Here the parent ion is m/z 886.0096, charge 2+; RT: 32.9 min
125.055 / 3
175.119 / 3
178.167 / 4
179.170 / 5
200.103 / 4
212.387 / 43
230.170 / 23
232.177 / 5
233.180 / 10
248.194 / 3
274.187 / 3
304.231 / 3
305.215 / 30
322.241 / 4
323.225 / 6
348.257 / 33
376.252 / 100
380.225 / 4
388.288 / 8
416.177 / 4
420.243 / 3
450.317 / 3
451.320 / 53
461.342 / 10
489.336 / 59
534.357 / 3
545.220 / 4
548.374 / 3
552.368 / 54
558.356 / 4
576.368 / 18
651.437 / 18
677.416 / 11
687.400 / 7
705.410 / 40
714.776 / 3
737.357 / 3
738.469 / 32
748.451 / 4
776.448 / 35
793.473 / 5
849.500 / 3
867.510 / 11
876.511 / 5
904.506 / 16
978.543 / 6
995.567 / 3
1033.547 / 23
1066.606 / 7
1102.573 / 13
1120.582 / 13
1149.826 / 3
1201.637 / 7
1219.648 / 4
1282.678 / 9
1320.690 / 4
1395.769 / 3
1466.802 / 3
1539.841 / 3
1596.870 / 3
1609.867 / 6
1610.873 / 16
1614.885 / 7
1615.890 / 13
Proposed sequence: [TMTpro]-AISEAQESVTK[TMTpro] [0.99]
Modifications: a TMTpro tag on the N-terminus and a TMTpro tag on K11 | Chemical formula: C64[13C]14H133N15[15N]4O26 | Precursor mass error: +1.5 ppm | Bond coverage: 10 of 10 | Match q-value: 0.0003 | Measured neutral mass: 1770.005 Da | Order taken from the database: none
Ions assigned:
125.055 / 3 "?"
175.119 / 3 "?"
178.167 / 4 "?"
179.170 / 5 "?"
200.103 / 4 "int(AQ)"
212.387 / 43 "?"
230.170 / 23 "?"
232.177 / 5 "?"
233.180 / 10 "?"
248.194 / 3 "?"
274.187 / 3 "?"
304.231 / 3 "?"
305.215 / 30 "tag ion"
322.241 / 4 "?"
323.225 / 6 "?"
348.257 / 33 "a(1)"
376.252 / 100 "b(1)"
380.225 / 4 "?"
388.288 / 8 "?"
416.177 / 4 "int(SEAQ)"
420.243 / 3 "?"
450.317 / 3 "?"
451.320 / 53 "y(1)"
461.342 / 10 "a(2)"
489.336 / 59 "b(2)"
534.357 / 3 "y(2)-H2O"
545.220 / 4 "?"
548.374 / 3 "a(3)"
552.368 / 54 "y(2)"
558.356 / 4 "b(3)-H2O"
576.368 / 18 "b(3)"
651.437 / 18 "y(3)"
677.416 / 11 "a(4)"
687.400 / 7 "b(4)-H2O"
705.410 / 40 "b(4)"
714.776 / 3 "?"
737.357 / 3 "?"
738.469 / 32 "y(4)"
748.451 / 4 "a(5)"
776.448 / 35 "b(5)"
793.473 / 5 "?"
849.500 / 3 "y(5)-H2O"
867.510 / 11 "y(5)"
876.511 / 5 "a(6)"
904.506 / 16 "b(6)"
978.543 / 6 "y(6)-NH3"
995.567 / 3 "y(6)"
1033.547 / 23 "b(7)"
1066.606 / 7 "y(7)"
1102.573 / 13 "b(8)-H2O"
1120.582 / 13 "b(8)"
1149.826 / 3 "?"
1201.637 / 7 "b(9)-H2O"
1219.648 / 4 "b(9)"
1282.678 / 9 "y(9)"
1320.690 / 4 "b(10)"
1395.769 / 3 "y(10)"
1466.802 / 3 "?"
1539.841 / 3 "?"
1596.870 / 3 "?"
1609.867 / 6 "?"
1610.873 / 16 "?"
1614.885 / 7 "?"
1615.890 / 13 "?"

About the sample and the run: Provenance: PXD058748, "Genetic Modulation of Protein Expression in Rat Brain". Source organism: Rattus norvegicus. Conditions of this sample: material: whole brain. Proteins were cut into peptides with trypsin. The peptide ions were fragmented by HCD; the mass spectrometer was Orbitrap Fusion.